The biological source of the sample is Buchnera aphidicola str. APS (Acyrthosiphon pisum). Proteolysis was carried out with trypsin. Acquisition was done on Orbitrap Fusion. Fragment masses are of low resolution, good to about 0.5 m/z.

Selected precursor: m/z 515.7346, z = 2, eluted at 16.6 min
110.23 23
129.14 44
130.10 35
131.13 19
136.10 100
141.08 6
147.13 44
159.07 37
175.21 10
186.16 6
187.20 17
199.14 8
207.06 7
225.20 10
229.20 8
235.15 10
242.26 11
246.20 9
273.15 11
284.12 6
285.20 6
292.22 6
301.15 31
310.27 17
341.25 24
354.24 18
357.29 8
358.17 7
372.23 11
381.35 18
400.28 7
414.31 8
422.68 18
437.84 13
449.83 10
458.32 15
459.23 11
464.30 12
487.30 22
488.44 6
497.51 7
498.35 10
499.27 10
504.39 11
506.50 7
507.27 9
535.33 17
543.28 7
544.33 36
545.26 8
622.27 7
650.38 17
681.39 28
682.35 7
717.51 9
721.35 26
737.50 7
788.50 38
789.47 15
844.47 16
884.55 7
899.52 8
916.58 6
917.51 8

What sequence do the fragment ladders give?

Charge 2+ and m/z 515.7346 put the neutral mass of the precursor at 1029.455 Da.

y ladder, starting at 19.018 for water plus a proton, read from the C-terminus:
y1 147.13: +128.11 = K/Q
y2 310.27: +163.14 = Y
y3 381.35: +71.08 = A
y4 544.33: +162.98 = Y
y5 681.39: +137.06 = H
y6 844.47: +163.08 = Y
Spacing between the final y ion and MH+: 185.99 = maybe W, or A + D, or E + G, or S + V; order not shown

b ions: N-terminus first, starting mass one proton (1.007):
b 187.20: +186.19 = maybe W, or A + D, or E + G, or S + V; order not shown
b 487.30: +300.10 = maybe H + Y, or N + W; order not shown
b 650.38: +163.08 = Y
b 721.35: +70.97 = A
b 884.55: +163.20 = Y
Gap from the last b ion to MH+ - H2O: 127.90 = K/Q

Reading, N- to C-terminus: {186.19}YHYAY(K/Q) (unresolved stretches are given as masses).

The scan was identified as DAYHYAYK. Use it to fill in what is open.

186.19: DA, 186.064 by calculation
Calculated mass 1029.456 Da; observed 1029.455 Da.

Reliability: almost certain
Matched peaks: {"110.23": "imm. H", "129.14": "y1-H2O", "136.10": "imm. Y", "147.13": "y1", "159.07": "a2", "187.20": "b2", "292.22": "y2-H2O", "310.27": "y2", "341.25": "y5²⁺", "381.35": "y3", "422.68": "y6²⁺", "458.32": "y7²⁺", "487.30": "b4", "488.44": "b4+i", "544.33": "y4", "545.26": "y4+i", "622.27": "a5", "650.38": "b5", "681.39": "y5", "682.35": "y5+i", "721.35": "b6", "844.47": "y6", "884.55": "b7"}